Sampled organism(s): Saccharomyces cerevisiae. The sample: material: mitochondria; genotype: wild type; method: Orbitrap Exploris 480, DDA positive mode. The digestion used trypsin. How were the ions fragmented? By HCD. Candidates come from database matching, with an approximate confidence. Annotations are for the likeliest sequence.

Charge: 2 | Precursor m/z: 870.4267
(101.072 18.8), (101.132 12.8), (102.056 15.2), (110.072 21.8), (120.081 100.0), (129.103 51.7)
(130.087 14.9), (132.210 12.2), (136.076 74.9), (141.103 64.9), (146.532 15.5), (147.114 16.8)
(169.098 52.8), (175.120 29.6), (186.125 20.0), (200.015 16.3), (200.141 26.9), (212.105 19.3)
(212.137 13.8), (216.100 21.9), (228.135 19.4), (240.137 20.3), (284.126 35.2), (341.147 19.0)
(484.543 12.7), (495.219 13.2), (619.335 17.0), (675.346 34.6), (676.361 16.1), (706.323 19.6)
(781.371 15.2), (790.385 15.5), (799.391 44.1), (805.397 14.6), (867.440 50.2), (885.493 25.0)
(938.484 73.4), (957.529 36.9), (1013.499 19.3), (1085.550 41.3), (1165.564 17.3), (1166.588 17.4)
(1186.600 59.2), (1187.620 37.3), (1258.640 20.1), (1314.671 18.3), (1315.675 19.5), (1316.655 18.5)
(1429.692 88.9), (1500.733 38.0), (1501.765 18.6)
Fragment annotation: [(175.12, "y1 +R"), (619.34, "y5"), (867.44, "y7 +TF"), (938.48, "y8 +A"), (1085.55, "y9 +F"), (1186.60, "y10 +T"), (1314.67, "y12 +GA"), (1429.69, "y13 +N[+0.9840]"), (1500.73, "y14 +A"), (799.39, "y15++ +P"), (240.14, "b3 +AAP"), (790.39, "y15-H2O++"), (212.14, "a3"), (141.10, "int. AP-CO"), (169.10, "int. AP"), (284.13, "int. PAN[+0.9840]"), (341.15, "int. PAN[+0.9840]G"), (102.06, "immonium E"), (120.08, "immonium F"), (1315.68, "y12 13C")]
Top hit: AAPAN[+0.9840]GATFATFELAMR
Confidence: 98%
Modifications: deamidation on N5
Calculated monoisotopic mass: 1738.8349 Da
Precursor mass error: +2.3 ppm
From protein: Mitochondrial glycine transporter YMC1 (YMC1, P32331)
Residues: 288-304